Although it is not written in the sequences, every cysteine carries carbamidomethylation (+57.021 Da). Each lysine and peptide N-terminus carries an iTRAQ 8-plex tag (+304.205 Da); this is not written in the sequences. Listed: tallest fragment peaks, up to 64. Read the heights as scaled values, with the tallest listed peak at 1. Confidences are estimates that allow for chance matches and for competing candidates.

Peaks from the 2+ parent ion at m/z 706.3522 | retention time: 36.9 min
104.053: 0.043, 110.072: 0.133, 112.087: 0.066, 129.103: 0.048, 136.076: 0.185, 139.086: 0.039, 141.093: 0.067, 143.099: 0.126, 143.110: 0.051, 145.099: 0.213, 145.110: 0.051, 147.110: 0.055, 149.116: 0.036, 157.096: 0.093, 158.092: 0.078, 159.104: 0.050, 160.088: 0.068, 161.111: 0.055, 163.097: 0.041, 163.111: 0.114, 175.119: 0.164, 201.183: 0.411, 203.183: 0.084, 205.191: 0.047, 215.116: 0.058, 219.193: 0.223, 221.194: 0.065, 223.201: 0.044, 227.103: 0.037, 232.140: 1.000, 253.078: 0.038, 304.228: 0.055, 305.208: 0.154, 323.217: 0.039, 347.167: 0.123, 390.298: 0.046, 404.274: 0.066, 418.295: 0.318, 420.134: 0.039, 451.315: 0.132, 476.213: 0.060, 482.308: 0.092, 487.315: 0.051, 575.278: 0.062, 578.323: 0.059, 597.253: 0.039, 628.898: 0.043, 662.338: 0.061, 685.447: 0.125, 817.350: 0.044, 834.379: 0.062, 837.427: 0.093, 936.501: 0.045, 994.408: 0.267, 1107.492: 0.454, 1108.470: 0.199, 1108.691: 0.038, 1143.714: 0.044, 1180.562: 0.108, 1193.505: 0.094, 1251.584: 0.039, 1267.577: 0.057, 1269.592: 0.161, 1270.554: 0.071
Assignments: 104.053 imm. M, 112.087 imm. R-NH3, 158.092 y1-NH3, 175.119 y1, 215.116 y2-NH3, 232.140 y2, 347.167 y3, 390.298 a1, 418.295 b1, 420.134 int. CQM, 476.213 y4, 575.278 y5, 578.323 b2, 817.350 y7-NH3, 834.379 y7, 837.427 b4, 936.501 b5, 994.408 y8, 1180.562 b7
Call: LCQMVEDGR (99%)
Modified residues: only the fixed ones | Molecular formula: C50[13C]7H98N17[15N]O19S2 | Theoretical neutral mass: 1410.6902 Da | Intensity explained: 38% | Backbone bonds with an ion: 7 of 8 | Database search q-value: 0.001 | Species: Penaeus vannamei | Order not fixed by the main ion series: Q3-M4

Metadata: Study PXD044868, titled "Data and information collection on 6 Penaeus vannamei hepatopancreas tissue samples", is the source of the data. The sample was prepared from Penaeus vannamei. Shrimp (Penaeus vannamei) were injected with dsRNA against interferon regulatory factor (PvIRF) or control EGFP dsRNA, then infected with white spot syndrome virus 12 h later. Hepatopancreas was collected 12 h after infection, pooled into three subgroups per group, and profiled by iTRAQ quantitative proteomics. Enzyme: trypsin. The measurements were made on Q Exactive HF.